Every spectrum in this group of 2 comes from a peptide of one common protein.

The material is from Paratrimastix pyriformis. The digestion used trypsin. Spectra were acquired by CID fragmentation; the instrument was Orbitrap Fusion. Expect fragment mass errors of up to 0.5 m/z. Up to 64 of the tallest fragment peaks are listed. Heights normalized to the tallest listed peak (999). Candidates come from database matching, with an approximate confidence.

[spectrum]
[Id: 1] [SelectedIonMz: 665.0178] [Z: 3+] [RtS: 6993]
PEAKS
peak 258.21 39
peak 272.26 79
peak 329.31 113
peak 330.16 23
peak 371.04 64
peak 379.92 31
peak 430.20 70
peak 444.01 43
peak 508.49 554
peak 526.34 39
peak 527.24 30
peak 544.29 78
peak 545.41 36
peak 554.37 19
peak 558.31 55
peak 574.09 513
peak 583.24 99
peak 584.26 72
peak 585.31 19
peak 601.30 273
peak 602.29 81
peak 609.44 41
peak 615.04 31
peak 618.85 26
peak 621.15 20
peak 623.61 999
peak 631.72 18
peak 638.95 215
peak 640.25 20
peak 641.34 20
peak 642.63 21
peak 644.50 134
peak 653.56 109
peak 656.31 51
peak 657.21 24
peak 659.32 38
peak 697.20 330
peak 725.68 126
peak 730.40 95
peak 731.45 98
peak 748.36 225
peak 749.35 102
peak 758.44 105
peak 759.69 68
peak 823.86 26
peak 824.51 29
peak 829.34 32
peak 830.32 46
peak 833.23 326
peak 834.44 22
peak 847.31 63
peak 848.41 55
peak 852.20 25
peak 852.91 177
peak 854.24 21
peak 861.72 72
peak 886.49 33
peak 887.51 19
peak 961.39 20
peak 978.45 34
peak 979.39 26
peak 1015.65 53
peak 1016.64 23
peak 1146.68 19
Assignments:
272.26 → y2
329.31 → y3
430.20 → y4
508.49 → b8++
526.34 → y5-H2O
544.29 → y5
545.41 → y5 13C
558.31 → b4
574.09 → b9++
583.24 → y6-H2O
601.30 → y6
602.29 → y6 13C
623.61 → b10++
697.20 → b11++
725.68 → b12++
730.40 → y7-H2O
748.36 → y7
749.35 → y7 13C
758.44 → b6
833.23 → b14++
852.91 → b15-H2O++ or b15-NH3++
886.49 → b7
887.51 → b7 13C
978.45 → y9
979.39 → y9 13C
1015.65 → b8
1016.64 → b8 13C
1146.68 → b9
Proposed peptides:
1) [TMT6plex]-GTAVTVQEMVFGNTGPR (99%)

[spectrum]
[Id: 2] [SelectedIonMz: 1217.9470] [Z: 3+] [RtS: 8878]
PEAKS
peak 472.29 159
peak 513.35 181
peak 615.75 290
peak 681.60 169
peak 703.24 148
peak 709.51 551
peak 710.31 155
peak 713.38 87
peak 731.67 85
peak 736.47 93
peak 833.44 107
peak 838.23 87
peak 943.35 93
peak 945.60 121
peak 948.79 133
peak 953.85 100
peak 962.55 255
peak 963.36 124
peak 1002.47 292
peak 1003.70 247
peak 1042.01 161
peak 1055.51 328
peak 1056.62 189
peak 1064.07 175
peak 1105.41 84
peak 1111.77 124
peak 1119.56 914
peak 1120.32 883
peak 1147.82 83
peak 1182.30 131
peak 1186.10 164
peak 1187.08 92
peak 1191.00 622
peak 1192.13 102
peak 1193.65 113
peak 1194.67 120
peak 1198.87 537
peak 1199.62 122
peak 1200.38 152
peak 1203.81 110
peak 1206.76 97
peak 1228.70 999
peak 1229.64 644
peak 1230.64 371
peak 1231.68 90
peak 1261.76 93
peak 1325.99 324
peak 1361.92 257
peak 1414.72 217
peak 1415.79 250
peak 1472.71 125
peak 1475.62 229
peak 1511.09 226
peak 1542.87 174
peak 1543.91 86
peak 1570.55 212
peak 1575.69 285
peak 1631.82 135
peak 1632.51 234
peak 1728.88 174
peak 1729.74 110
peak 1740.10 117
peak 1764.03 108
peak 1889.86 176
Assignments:
472.29 → b7++
513.35 → b3
681.60 → b11++ or a5
709.51 → b5
710.31 → b5 13C
945.60 → y8
962.55 → b16++
1002.47 → y9
1055.51 → b18++
1119.56 → b19++
1147.82 → b9
1193.65 → y21-H2O++
1203.81 → b20-H2O++
1228.70 → y11
1229.64 → y11 13C
1325.99 → b22++
1361.92 → b11
1414.72 → y12
1475.62 → b25++
1511.09 → b26++
1542.87 → y13
1543.91 → y13 13C
1570.55 → y28++
1575.69 → b27++
1631.82 → b28++
1728.88 → y15
1729.74 → y15 13C
1764.03 → b15
Proposed peptides:
1) [TMT6plex]-IGLPVPHGFTITTEAC[Carbamidomethyl]GEQWPEGLEAEISQR (99%)

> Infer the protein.
Pyruvate, phosphate dikinase (PPDK, A0SNX6).

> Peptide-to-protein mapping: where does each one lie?
IGLPVPHGFTITTEACGEQWPEGLEAEISQR (33-63), GTAVTVQEMVFGNTGPR (228-244).

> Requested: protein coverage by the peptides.
48 of 878 residues covered (5%).